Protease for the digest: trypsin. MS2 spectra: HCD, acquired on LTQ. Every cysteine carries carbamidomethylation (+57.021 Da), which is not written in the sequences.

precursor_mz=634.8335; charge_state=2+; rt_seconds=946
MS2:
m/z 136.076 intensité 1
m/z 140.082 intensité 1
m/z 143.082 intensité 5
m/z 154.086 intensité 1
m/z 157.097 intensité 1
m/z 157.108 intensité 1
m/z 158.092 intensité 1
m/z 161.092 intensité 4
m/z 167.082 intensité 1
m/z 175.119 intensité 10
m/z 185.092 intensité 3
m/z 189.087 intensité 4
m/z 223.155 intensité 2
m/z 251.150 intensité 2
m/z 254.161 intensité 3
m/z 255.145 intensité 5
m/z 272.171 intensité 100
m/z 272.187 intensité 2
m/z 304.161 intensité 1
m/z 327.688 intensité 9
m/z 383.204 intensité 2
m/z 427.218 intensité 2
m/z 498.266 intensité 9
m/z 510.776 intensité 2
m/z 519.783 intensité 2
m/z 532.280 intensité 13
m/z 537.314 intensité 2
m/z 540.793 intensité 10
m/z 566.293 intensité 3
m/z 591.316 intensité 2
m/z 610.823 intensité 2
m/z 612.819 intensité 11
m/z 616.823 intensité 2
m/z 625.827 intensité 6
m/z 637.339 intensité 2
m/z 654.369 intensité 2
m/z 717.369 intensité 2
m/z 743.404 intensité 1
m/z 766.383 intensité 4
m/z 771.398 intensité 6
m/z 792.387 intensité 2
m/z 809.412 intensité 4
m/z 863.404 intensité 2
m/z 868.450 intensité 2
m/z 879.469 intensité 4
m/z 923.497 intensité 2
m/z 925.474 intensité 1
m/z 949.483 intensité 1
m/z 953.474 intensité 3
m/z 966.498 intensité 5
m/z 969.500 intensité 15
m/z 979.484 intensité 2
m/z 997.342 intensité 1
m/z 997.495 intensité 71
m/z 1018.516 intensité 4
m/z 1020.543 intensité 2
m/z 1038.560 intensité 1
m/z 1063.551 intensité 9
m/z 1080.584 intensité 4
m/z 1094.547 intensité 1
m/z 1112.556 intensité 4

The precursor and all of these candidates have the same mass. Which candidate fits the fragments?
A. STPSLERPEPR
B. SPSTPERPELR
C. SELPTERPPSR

Candidate A.

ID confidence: 99%
Ions assigned: 157.097 internal PS-CO, 157.108 y1-H2O, 158.092 y1-NH3, 161.092 a2, 167.082 internal PS-H2O, 175.119 y1, 185.092 internal PS, 189.087 b2, 254.161 y2-H2O, 255.145 y2-NH3, 272.171 y2, 327.688 y5^2, 383.204 y3-H2O, 427.218 internal PSLE, 498.266 y4, 532.280 y9-NH3^2, 540.793 y9^2, 591.316 y10^2, 625.827 p-H2O^2, 637.339 y5-NH3, 654.369 y5, 743.404 a7, 766.383 y6-NH3, 771.398 b7, 868.450 b8, 879.469 y7-NH3, 966.498 y8-NH3, 969.500 a9, 979.484 b9-H2O, 997.495 b9, 1063.551 y9-NH3, 1080.584 y9, 1094.547 b10